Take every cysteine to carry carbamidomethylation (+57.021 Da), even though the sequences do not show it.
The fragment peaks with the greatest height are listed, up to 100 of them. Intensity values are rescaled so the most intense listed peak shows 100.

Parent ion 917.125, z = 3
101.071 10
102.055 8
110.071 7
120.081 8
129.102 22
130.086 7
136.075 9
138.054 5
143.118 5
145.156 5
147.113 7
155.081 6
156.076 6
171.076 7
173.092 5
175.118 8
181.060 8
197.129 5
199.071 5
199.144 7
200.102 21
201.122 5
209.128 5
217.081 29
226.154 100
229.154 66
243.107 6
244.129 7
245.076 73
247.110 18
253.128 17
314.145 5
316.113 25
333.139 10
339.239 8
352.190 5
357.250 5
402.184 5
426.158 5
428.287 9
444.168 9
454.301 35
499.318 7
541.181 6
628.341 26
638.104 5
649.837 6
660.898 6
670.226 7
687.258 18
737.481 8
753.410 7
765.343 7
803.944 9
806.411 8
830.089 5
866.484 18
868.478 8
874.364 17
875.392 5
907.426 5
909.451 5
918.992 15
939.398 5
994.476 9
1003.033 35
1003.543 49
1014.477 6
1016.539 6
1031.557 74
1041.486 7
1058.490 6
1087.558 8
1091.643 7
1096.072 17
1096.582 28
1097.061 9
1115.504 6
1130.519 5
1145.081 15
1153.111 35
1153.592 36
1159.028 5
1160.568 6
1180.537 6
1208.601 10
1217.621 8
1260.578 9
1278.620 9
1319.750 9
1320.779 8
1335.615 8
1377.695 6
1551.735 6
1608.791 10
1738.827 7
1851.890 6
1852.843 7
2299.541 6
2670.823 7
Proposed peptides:
- DEAQNEGPATESEAPLKEDGLLPKPL with an M+1 precursor (prob. 90%)
PTMs: none | Elemental formula: C118H190N30O45 | Monoisotopic mass: 2747.3501 Da | Intensity explained: 47% | Protein's organism: Homo sapiens | Observed mass: 2748.353 Da (M+1 peak)
Fragment matches:
imm. Q	101.071
imm. E	102.055
a2+	217.081
y2+	229.154
b2+	245.076
internal AQN	314.145
b3+	316.113
y3-H2O+	339.239
y3+	357.250
b4-H2O+	426.158
b4+	444.168
y4+	454.301
b5-NH3+	541.181
b6-NH3+	670.226
b6+	687.258
y7+	737.481
y15++	803.944
y16++	868.478
b17-H2O++	875.392
y17++	918.992
y19++	1003.033
y19++ isotope	1003.543
y20++	1031.557
y21-NH3++	1087.558
y10-H2O+	1091.643
y21++	1096.072
y21++ isotope	1096.582
y22++	1153.111
y23-NH3++	1208.601

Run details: Organism of origin: Homo sapiens. Spectra were acquired by HCD fragmentation.